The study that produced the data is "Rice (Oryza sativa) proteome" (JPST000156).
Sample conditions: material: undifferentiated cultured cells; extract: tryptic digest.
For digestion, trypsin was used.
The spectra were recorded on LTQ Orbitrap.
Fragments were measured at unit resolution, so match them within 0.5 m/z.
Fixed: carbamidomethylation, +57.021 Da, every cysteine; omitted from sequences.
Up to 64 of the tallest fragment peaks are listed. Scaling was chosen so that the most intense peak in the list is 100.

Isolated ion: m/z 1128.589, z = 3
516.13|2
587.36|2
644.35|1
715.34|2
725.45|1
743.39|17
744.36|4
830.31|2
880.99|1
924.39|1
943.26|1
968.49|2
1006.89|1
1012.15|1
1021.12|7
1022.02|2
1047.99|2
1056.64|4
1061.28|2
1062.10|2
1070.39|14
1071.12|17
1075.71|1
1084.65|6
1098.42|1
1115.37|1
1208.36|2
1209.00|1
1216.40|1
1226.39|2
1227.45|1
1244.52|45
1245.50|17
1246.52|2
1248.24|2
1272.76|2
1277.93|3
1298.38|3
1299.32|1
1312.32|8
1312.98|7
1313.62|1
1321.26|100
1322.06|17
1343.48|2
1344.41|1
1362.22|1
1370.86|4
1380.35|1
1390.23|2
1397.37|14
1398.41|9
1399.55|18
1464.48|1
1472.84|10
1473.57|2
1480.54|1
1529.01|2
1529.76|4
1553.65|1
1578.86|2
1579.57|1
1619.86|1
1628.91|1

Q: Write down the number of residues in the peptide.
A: 31 amino acid residues.

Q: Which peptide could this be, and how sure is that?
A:
1. KVVLFGVPGAFTPTCSNQHVPGFINQAEQLK, probability 99%

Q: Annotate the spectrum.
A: 1321.26 [y24²⁺]; 1244.52 [y11]; 1399.55 [y26²⁺]; 1245.50 [y11 M+1]; 743.39 [b7]; 1070.39 [b20²⁺]; 1472.84 [y27²⁺]; 1021.12 [b19²⁺]; 1084.65 [y19²⁺]; 744.36 [b7 M+1]; 1370.86 [y25²⁺]; 1529.76 [y28²⁺]; 1277.93 [b24²⁺]; 1343.48 [y12]; 1208.36 [y21²⁺]; 830.31 [y7]; 1272.76 [y23²⁺]; 1578.86 [y29²⁺]; 1344.41 [y12 M+1]

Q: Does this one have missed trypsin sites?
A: 1 in total, after K1.

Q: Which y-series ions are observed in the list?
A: y7, y11, y12, y19, y21, y23, y24, y25, y26, y27, y28 and y29.